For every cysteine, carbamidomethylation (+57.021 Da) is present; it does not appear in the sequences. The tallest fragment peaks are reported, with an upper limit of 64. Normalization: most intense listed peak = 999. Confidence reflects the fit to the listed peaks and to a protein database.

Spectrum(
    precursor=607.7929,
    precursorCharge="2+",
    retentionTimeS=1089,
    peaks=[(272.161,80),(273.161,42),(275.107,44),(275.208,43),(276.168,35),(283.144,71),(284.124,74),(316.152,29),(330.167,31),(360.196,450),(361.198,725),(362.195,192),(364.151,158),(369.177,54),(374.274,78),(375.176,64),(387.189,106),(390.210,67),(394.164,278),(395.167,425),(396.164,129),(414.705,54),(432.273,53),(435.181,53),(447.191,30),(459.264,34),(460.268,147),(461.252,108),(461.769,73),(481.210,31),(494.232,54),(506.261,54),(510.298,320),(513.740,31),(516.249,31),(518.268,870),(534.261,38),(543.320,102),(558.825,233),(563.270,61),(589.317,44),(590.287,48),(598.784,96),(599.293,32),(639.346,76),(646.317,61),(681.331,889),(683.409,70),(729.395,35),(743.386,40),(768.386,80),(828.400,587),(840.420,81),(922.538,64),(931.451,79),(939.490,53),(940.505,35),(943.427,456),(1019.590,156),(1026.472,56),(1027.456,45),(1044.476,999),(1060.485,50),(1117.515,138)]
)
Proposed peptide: AVTDFYGANTR, probability 0.99
Modified residues: none
Elemental formula: C53H79N15O18
Error: -1.2 ppm
Explained intensity: 50%
From protein: Aldehyde dehydrogenase (MXAN_6986, Q1CWX3)
Organism: Myxococcus xanthus
Precursor neutral mass: 1213.571 Da
Residues the ladder does not order: A1-V2, T10-R11
Peak annotations: b3 272.161, y2 276.168, int. VTD 316.152, int. TDF 364.151, b4-H2O 369.177, b4 387.189, y3 390.210, y7^2 414.705, y4 461.252, a5 506.261, y9-H2O^2 513.740, b5-H2O 516.249, y5 518.268, b5 534.261, y10-H2O^2 563.270, precursor-H2O^2 598.784, y6 681.331, y7 828.400, y8 943.427, y9-H2O 1026.472, y9-NH3 1027.456, y9 1044.476

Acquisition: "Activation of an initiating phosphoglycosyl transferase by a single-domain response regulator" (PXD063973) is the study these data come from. The sample originates from Myxococcus xanthus DK 1622. Sample details: strain: DK1622 background; material: cells. Protease: trypsin. Which instrument and fragmentation? Orbitrap Exploris 480 and HCD.